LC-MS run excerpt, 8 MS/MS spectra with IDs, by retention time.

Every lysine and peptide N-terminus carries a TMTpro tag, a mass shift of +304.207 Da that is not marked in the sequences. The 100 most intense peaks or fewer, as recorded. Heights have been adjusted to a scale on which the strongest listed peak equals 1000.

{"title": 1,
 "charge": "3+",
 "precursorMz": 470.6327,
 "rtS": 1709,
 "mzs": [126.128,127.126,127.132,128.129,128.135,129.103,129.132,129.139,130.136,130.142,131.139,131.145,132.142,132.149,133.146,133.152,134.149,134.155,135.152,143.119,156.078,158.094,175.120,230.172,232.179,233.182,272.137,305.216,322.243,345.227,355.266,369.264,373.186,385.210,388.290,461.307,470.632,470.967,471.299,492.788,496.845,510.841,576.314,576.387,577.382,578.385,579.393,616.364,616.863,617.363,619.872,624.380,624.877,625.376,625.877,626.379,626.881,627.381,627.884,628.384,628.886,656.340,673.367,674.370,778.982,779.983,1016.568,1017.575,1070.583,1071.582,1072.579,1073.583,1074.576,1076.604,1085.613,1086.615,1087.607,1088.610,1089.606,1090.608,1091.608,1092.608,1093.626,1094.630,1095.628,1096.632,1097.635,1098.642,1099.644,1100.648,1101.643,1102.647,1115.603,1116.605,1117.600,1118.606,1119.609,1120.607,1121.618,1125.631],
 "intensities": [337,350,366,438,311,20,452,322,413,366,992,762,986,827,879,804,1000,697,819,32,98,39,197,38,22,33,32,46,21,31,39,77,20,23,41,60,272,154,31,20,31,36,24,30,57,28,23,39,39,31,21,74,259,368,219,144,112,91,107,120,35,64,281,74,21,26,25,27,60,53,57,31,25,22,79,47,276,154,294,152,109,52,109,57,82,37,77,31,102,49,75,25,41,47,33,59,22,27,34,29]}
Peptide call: KPSVTNR
ID confidence: very strong, 99%
Modified residues: only the fixed ones
Calculated monoisotopic mass: 1408.8647 Da
Bond coverage: 5 of 6
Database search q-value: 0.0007
Stretches of unproven order: T5-N6
Annotation:
126.13 reporter ion
127.13 reporter ion
127.13 reporter ion
128.13 reporter ion
128.14 reporter ion
129.13 reporter ion
129.14 reporter ion
130.14 reporter ion
130.14 reporter ion
131.14 reporter ion
131.15 reporter ion
132.14 reporter ion
132.15 reporter ion
133.15 reporter ion
133.15 reporter ion
134.15 reporter ion
134.16 reporter ion
135.15 reporter ion
158.09 y(1)-NH3
175.12 y(1)
272.14 y(2)-NH3
305.22 tag ion
369.26 b(1)++
373.19 y(3)-NH3
461.31 b(3)++
470.63 prec+++
470.97 prec+++ isotope
471.30 prec+++ 2nd isotope
510.84 b(4)++
576.31 y(5)
656.34 y(6)-NH3
673.37 y(6)
674.37 y(6) isotope

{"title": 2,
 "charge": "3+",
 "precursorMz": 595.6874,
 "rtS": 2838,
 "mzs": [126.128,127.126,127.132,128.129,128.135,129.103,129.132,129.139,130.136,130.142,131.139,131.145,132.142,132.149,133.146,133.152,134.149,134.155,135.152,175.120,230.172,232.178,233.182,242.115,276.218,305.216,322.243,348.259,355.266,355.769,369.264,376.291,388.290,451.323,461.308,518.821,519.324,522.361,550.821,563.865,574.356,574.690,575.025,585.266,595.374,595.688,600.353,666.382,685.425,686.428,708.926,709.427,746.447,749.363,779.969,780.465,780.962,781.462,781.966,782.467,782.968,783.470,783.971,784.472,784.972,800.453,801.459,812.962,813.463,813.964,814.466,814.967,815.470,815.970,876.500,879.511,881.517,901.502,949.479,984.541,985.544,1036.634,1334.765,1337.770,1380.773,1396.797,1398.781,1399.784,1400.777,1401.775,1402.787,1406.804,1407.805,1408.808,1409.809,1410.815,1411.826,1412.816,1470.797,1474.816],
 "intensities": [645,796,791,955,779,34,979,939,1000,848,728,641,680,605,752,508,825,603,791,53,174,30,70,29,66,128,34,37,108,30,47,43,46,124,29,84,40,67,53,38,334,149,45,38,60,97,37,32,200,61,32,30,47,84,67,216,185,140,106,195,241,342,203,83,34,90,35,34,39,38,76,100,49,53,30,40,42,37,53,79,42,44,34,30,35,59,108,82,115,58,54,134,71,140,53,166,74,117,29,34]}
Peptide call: KM[Oxidation]TDYAK
ID confidence: strong, 90%
Modified residues: oxidation on M2
Calculated monoisotopic mass: 1784.0324 Da
Bond coverage: 6 of 6
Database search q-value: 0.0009
Stretches of unproven order: none
Annotation:
126.13 reporter ion
127.13 reporter ion
127.13 reporter ion
128.13 reporter ion
128.14 reporter ion
129.13 reporter ion
129.14 reporter ion
130.14 reporter ion
130.14 reporter ion
131.14 reporter ion
131.15 reporter ion
132.14 reporter ion
132.15 reporter ion
133.15 reporter ion
133.15 reporter ion
134.15 reporter ion
134.16 reporter ion
135.15 reporter ion
305.22 tag ion
369.26 b(1)++
451.32 y(1)
522.36 y(2)
550.82 b(4)++
574.36 prec-CH4SO+++
574.69 prec-CH4SO+++ isotope
575.03 prec-CH4SO+++ 2nd isotope
595.69 prec+++
685.43 y(3)
686.43 y(3) isotope
800.45 y(4)
801.46 y(4) isotope
901.50 y(5)
984.54 y(6)-CH4SO
985.54 y(6)-CH4SO isotope
1036.63 b(4)-CH4SO

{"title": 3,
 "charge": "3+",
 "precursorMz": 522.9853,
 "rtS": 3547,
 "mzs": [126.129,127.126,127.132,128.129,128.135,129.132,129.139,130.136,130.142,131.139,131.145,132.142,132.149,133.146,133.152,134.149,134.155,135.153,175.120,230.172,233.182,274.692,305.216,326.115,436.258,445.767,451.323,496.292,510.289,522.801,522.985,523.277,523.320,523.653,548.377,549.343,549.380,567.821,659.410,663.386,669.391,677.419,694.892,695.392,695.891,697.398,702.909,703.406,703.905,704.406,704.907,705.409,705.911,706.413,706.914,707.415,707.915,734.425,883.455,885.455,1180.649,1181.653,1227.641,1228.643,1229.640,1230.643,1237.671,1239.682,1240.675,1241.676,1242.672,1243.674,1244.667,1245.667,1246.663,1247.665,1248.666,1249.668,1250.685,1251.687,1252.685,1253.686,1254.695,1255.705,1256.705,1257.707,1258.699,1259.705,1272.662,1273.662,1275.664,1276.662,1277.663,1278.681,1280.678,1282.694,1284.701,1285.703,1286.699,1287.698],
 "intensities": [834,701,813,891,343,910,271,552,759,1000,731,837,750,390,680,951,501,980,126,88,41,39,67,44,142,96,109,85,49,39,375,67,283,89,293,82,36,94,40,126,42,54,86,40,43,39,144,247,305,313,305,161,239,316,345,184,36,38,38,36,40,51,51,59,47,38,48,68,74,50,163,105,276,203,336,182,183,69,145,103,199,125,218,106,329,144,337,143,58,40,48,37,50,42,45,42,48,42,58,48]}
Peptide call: MLNAREPK
ID confidence: very strong, 99%
Modified residues: only the fixed ones
Calculated monoisotopic mass: 1565.9209 Da
Bond coverage: 7 of 7
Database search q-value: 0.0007
Stretches of unproven order: none
Annotation:
126.13 reporter ion
127.13 reporter ion
127.13 reporter ion
128.13 reporter ion
128.14 reporter ion
129.13 reporter ion
129.14 reporter ion
130.14 reporter ion
130.14 reporter ion
131.14 reporter ion
131.15 reporter ion
132.14 reporter ion
132.15 reporter ion
133.15 reporter ion
133.15 reporter ion
134.15 reporter ion
134.16 reporter ion
135.15 reporter ion
274.69 y(2)++
305.22 tag ion
436.26 b(1)
445.77 b(5)++
451.32 y(1)
510.29 b(6)++
522.99 prec+++
523.32 prec+++ isotope
523.65 prec+++ 2nd isotope
548.38 y(2)
549.34 b(2)
549.38 y(2) isotope
659.41 y(3)-H2O
663.39 b(3)
677.42 y(3)
734.43 b(4)

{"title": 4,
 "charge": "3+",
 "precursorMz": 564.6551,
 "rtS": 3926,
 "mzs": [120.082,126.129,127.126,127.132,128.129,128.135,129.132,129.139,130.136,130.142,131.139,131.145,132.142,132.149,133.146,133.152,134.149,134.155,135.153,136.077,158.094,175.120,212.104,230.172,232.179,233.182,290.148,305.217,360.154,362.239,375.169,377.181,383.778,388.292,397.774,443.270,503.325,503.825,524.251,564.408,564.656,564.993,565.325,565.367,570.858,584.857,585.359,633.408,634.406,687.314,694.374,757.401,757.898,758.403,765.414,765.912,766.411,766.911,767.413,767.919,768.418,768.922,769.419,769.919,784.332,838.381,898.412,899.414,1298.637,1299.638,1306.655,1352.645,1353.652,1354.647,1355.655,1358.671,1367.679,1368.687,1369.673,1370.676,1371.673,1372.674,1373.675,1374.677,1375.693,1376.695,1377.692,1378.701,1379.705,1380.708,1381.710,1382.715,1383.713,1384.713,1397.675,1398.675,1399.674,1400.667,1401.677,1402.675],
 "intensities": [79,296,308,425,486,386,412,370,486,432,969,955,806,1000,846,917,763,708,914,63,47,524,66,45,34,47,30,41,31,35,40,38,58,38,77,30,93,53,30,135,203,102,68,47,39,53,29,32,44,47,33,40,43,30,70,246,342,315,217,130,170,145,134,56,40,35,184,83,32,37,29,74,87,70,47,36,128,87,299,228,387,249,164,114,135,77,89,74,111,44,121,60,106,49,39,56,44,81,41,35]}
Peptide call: GKPNYFSDR
ID confidence: very strong, 99%
Modified residues: only the fixed ones
Calculated monoisotopic mass: 1690.9288 Da
Bond coverage: 7 of 8
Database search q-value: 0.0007
Stretches of unproven order: P3-N4
Annotation:
120.08 imm(F)
126.13 reporter ion
127.13 reporter ion
127.13 reporter ion
128.13 reporter ion
128.14 reporter ion
129.13 reporter ion
129.14 reporter ion
130.14 reporter ion
130.14 reporter ion
131.14 reporter ion
131.15 reporter ion
132.14 reporter ion
132.15 reporter ion
133.15 reporter ion
133.15 reporter ion
134.15 reporter ion
134.16 reporter ion
135.15 reporter ion
136.08 imm(Y)
158.09 y(1)-NH3
175.12 y(1)
290.15 y(2)
305.22 tag ion
360.15 y(3)-NH3
362.24 b(1)
375.17 internal-PNY
377.18 y(3)
397.77 b(2)++
503.33 b(4)++
503.83 b(4)++ isotope
524.25 y(4)
564.66 prec+++
564.99 prec+++ isotope
565.33 prec+++ 2nd isotope
584.86 b(5)++
585.36 b(5)++ isotope
687.31 y(5)
784.33 y(6)-NH3
898.41 y(7)
899.41 y(7) isotope

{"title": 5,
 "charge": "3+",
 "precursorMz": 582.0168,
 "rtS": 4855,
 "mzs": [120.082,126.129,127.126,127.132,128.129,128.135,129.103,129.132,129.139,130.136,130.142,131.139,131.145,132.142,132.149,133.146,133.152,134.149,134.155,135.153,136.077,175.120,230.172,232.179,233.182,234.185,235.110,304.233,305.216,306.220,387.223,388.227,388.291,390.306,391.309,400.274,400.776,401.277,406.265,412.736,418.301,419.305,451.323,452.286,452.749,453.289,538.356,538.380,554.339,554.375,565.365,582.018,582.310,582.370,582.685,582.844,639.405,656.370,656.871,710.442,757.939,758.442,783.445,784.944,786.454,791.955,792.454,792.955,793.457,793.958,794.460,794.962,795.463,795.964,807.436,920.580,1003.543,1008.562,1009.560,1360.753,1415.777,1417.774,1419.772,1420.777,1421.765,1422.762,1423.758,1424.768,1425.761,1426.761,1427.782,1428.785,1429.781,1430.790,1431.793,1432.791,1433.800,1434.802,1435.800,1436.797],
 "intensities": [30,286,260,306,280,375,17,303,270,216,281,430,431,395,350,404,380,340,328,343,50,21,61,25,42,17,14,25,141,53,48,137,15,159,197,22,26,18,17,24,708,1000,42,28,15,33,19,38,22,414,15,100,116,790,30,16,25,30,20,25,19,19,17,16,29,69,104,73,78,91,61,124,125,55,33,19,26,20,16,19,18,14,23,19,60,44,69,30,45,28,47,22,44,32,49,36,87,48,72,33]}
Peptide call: FSERPLATSK
ID confidence: strong, 90%
Modified residues: only the fixed ones
Calculated monoisotopic mass: 1743.0176 Da
Bond coverage: 6 of 9
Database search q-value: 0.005
Stretches of unproven order: S2-R4, P5-L6
Annotation:
120.08 imm(F)
126.13 reporter ion
127.13 reporter ion
127.13 reporter ion
128.13 reporter ion
128.14 reporter ion
129.13 reporter ion
129.14 reporter ion
130.14 reporter ion
130.14 reporter ion
131.14 reporter ion
131.15 reporter ion
132.14 reporter ion
132.15 reporter ion
133.15 reporter ion
133.15 reporter ion
134.15 reporter ion
134.16 reporter ion
135.15 reporter ion
305.22 tag ion
306.22 tag ion isotope
412.74 b(4)++
451.32 y(1)
452.29 b(1)
452.75 b(5)-NH3++
538.36 y(2)
582.02 prec+++
639.41 y(3)
710.44 y(4)
807.44 b(4)-NH3
920.58 y(6)

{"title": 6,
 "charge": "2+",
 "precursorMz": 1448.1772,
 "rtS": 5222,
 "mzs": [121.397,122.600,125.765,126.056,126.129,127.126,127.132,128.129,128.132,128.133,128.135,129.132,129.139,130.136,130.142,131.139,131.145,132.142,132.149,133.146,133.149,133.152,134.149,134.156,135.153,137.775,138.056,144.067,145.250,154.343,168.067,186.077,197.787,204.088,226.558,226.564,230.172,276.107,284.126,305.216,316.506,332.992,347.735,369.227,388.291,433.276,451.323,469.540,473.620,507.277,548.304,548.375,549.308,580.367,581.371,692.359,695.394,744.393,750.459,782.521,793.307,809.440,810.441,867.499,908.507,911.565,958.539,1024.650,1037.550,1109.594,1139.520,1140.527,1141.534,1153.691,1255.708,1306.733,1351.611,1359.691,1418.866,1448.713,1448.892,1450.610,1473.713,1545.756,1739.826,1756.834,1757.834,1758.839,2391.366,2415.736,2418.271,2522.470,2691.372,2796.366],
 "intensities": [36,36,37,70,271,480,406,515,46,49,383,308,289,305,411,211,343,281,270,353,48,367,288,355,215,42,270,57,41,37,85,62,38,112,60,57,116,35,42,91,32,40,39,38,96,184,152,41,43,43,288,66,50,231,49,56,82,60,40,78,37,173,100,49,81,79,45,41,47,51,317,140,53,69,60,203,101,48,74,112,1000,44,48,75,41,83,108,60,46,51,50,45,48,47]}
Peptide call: QDGSSSASDPDADYSAEVNDEK
ID confidence: very strong, 99%
Modified residues: only the fixed ones
Calculated monoisotopic mass: 2894.3187 Da
Bond coverage: 12 of 21
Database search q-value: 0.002
Stretches of unproven order: G3-S4, S5-D9, P10-D11, D13-A16
Annotation:
126.13 reporter ion
127.13 reporter ion
127.13 reporter ion
128.13 reporter ion
128.13 reporter ion
128.13 reporter ion
128.14 reporter ion
129.13 reporter ion
129.14 reporter ion
130.14 reporter ion
130.14 reporter ion
131.14 reporter ion
131.15 reporter ion
132.14 reporter ion
132.15 reporter ion
133.15 reporter ion
133.15 reporter ion
133.15 reporter ion
134.15 reporter ion
134.16 reporter ion
135.15 reporter ion
284.13 internal-PDA
305.22 tag ion
433.28 b(1)
451.32 y(1)
548.30 b(2)
549.31 b(2) isotope
580.37 y(2)
581.37 y(2) isotope
692.36 b(4)
695.39 y(3)
809.44 y(4)
810.44 y(4) isotope
908.51 y(5)
1037.55 y(6)
1139.52 b(9)
1140.53 b(9) isotope
1141.53 b(9) 2nd isotope
1351.61 b(11)
1473.71 y(10)
1756.83 y(13)
1757.83 y(13) isotope
1758.84 y(13) 2nd isotope

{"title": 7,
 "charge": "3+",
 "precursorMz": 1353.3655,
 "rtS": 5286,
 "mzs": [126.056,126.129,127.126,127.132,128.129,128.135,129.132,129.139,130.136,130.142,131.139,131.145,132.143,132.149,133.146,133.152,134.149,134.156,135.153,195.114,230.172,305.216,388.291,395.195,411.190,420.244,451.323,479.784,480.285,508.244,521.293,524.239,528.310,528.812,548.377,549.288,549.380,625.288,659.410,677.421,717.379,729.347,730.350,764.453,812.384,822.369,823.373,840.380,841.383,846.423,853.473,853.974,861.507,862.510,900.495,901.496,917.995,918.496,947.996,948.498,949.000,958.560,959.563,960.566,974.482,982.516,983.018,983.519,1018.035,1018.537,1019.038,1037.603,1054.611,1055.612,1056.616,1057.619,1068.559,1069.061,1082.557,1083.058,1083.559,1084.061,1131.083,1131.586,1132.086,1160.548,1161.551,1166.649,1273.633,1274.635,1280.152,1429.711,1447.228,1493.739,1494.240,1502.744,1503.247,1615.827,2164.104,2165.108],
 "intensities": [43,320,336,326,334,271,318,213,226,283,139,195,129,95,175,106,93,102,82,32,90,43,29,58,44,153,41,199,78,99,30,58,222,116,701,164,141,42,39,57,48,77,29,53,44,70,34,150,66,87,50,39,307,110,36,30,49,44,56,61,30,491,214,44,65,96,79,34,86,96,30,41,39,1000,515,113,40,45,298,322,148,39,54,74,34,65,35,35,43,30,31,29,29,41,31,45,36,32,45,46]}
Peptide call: DEPAEQGELKEEAEPPAEETSQPPPSEPK
ID confidence: very strong, 99%
Modified residues: only the fixed ones
Calculated monoisotopic mass: 4057.0473 Da
Bond coverage: 20 of 28
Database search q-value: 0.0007
Stretches of unproven order: P3-A4, G7-E8, P16-Q22
Annotation:
126.13 reporter ion
127.13 reporter ion
127.13 reporter ion
128.13 reporter ion
128.14 reporter ion
129.13 reporter ion
129.14 reporter ion
130.14 reporter ion
130.14 reporter ion
131.14 reporter ion
131.15 reporter ion
132.14 reporter ion
132.15 reporter ion
133.15 reporter ion
133.15 reporter ion
134.15 reporter ion
134.16 reporter ion
135.15 reporter ion
195.11 internal-PP
305.22 tag ion
395.20 internal-AEPP
411.19 internal-PPSE
420.24 b(1)
451.32 y(1)
479.78 y(6)++
480.29 y(6)++ isotope
508.24 internal-PPPSE
521.29 a(2)
524.24 internal-PPAEE
528.31 y(7)++
528.81 y(7)++ isotope
548.38 y(2)
549.29 b(2)
549.38 y(2) isotope
625.29 internal-PPAEET
659.41 y(3)-H2O
677.42 y(3)
717.38 b(4)
764.45 y(4)
846.42 b(5)
853.47 b(10)++
853.97 b(10)++ isotope
861.51 y(5)
862.51 y(5) isotope
918.00 b(11)++
918.50 b(11)++ isotope
948.00 y(15)++
948.50 y(15)++ isotope
949.00 y(15)++ 2nd isotope
958.56 y(6)
959.56 y(6) isotope
960.57 y(6) 2nd isotope
974.48 b(6)
982.52 b(12)++
983.02 b(12)++ isotope
983.52 b(12)++ 2nd isotope
1018.04 b(13)++
1018.54 b(13)++ isotope
1019.04 b(13)++ 2nd isotope
1037.60 y(7)-H2O
1055.61 y(7)
1056.62 y(7) isotope
1057.62 y(7) 2nd isotope
1082.56 b(14)++
1083.06 b(14)++ isotope
1083.56 b(14)++ 2nd isotope
1084.06 b(14)++ 3rd isotope
1131.08 b(15)++
1131.59 b(15)++ isotope
1132.09 b(15)++ 2nd isotope
1160.55 b(8)
1161.55 b(8) isotope
1166.65 y(8)-NH3
1273.63 b(9)
1274.64 b(9) isotope
1429.71 b(21)-NH3++
1493.74 b(22)-NH3++
1494.24 b(22)-NH3++ isotope
2164.10 b(14)
2165.11 b(14) isotope

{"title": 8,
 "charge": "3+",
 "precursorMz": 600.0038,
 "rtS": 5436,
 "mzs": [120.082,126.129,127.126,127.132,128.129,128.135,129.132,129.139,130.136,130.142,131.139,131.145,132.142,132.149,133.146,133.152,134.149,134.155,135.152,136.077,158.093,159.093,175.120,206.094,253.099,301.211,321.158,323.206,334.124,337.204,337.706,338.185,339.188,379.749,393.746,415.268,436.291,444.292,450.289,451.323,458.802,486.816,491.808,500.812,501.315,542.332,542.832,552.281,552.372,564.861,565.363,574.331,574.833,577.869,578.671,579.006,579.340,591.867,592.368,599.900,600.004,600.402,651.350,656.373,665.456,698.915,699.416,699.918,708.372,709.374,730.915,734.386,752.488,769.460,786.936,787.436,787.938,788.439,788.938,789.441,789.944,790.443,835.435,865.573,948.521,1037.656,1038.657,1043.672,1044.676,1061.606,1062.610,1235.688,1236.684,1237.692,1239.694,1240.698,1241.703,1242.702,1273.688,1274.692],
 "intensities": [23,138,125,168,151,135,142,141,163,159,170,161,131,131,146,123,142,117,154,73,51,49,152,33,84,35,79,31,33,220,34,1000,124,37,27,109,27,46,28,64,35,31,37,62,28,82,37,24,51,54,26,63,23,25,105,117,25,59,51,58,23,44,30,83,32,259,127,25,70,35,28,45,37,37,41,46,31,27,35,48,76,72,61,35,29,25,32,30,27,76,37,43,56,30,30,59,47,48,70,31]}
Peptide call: RPDLLTM[Oxidation]VVDYR
ID confidence: very strong, 99%
Modified residues: oxidation on M7
Calculated monoisotopic mass: 1796.9779 Da
Bond coverage: 8 of 11
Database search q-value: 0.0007
Stretches of unproven order: R1-D3, V9-D10
Annotation:
126.13 reporter ion
127.13 reporter ion
127.13 reporter ion
128.13 reporter ion
128.14 reporter ion
129.13 reporter ion
129.14 reporter ion
130.14 reporter ion
130.14 reporter ion
131.14 reporter ion
131.15 reporter ion
132.14 reporter ion
132.15 reporter ion
133.15 reporter ion
133.15 reporter ion
134.15 reporter ion
134.16 reporter ion
135.15 reporter ion
136.08 imm(Y)
158.09 y(1)-NH3
175.12 y(1)
321.16 y(2)-NH3
337.20 b(3)++
337.71 b(3)++ isotope
338.19 y(2)
339.19 y(2) isotope
393.75 b(4)++
450.29 b(5)++
491.81 b(6)-H2O++
500.81 b(6)++
501.32 b(6)++ isotope
552.28 y(4)
574.33 b(7)++
574.83 b(7)++ isotope
578.67 prec-CH4SO+++
579.01 prec-CH4SO+++ isotope
579.34 prec-CH4SO+++ 2nd isotope
600.00 prec+++
651.35 y(5)
656.37 b(3)-NH3
730.92 b(10)++
734.39 y(6)-CH4SO
769.46 b(4)-NH3
835.44 y(7)-CH4SO
948.52 y(8)-CH4SO
1061.61 y(9)-CH4SO
1062.61 y(9)-CH4SO isotope
1273.69 y(11)-CH4SO
1274.69 y(11)-CH4SO isotope

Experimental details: Sample species: Mus musculus. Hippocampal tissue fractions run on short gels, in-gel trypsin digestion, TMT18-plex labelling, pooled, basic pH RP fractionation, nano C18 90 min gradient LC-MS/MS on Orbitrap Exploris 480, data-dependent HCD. Conditions of this sample: run type: fraction series; material: hippocampus; fraction: 8. The protease here was trypsin. Spectra were acquired by HCD fragmentation; the instrument was Orbitrap Exploris 480.